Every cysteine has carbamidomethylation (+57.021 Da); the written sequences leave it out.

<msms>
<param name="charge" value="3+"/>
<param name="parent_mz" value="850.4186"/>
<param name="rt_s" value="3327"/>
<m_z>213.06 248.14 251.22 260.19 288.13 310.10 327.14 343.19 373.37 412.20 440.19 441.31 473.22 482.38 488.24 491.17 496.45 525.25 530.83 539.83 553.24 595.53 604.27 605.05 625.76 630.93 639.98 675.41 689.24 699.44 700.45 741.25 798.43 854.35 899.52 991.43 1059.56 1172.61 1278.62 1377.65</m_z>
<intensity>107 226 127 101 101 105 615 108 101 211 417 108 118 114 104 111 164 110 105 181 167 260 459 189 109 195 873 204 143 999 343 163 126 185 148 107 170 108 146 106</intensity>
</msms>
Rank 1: SCENIHLHSEAVLCTVPNDLLK 0.99
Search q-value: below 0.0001; Residues whose order the peaks leave open: S1-C2, E3-N4, E10-A11, P17-N18, L21-K22
What each peak is: 248.14 b2; 260.19 y2; 373.37 y3; 473.22 b4-H2O; 488.24 y4; 491.17 b4; 496.45 b8^2; 539.83 b9^2; 604.27 b5; 630.93 b11-H2O^2; 639.98 b11^2; 689.24 b12^2; 699.44 y6; 700.45 y6 iso1; 741.25 b6; 798.43 y7; 854.35 b7; 899.52 y8; 991.43 b8; 1059.56 y9; 1172.61 y10; 1278.62 b11; 1377.65 b12

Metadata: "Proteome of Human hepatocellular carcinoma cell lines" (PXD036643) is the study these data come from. Organism(s): Homo sapiens. Sample conditions: run type: fraction series; strain: HCCLM3; material: cultured cells; health: hepatocellular carcinoma; medium: DMEM with 10% fetal bovine serum; extract: whole-cell lysate tryptic peptides, high-pH reversed-phase fractionated; fraction: 5. Enzyme: trypsin. Recorded with HCD fragmentation (instrument: Q Exactive HF). Fragment masses are of low resolution, good to about 0.5 m/z.